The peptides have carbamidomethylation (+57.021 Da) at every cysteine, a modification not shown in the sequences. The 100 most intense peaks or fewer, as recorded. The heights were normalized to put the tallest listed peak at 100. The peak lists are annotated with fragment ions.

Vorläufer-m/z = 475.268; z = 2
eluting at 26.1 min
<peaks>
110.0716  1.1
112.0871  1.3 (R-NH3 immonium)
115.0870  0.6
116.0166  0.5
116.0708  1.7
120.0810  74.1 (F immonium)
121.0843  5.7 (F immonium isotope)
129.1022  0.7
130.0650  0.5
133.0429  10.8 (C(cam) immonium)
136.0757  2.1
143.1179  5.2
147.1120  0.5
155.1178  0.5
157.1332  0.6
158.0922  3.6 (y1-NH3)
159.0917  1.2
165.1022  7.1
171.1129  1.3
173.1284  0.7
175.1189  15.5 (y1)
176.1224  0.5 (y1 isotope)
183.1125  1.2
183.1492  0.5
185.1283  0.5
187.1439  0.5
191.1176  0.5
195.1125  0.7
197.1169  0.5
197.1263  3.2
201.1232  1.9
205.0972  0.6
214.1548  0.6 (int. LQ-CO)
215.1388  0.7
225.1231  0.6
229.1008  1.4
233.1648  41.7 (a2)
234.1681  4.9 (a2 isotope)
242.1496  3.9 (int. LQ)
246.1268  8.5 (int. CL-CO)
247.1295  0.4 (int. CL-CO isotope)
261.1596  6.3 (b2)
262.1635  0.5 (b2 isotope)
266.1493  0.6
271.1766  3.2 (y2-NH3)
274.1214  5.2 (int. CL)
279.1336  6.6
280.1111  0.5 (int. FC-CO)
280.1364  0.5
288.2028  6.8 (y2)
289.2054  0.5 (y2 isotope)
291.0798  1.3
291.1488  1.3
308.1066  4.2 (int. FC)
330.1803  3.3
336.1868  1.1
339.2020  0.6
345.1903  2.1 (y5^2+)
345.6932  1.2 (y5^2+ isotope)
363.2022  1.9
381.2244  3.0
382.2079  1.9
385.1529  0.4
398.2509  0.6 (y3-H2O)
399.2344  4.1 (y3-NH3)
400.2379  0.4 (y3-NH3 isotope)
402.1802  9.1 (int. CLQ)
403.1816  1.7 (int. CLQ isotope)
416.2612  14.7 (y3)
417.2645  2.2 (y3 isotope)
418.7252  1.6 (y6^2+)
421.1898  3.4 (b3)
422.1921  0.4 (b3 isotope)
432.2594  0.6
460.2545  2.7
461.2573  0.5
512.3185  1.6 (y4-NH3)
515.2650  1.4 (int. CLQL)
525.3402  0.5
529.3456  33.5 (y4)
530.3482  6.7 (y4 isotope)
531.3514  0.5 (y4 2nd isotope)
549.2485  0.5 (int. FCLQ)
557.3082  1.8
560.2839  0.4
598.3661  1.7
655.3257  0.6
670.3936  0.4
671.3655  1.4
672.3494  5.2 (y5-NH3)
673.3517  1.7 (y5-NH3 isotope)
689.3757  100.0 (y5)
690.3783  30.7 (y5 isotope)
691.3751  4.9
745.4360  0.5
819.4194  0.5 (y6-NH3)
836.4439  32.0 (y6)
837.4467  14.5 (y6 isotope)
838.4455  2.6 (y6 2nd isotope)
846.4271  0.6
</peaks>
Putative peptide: LFCLQLR [99%]
Formula: C43H72N12O10S
Explained intensity: 86%
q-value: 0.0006
Taxon: Homo sapiens
Order not shown by the fragments: none

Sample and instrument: The sample originates from Homo sapiens. Conditions of this sample: material: sputum. The peptides come from proteins digested with trypsin. What were the spectra measured on? Q Exactive HF.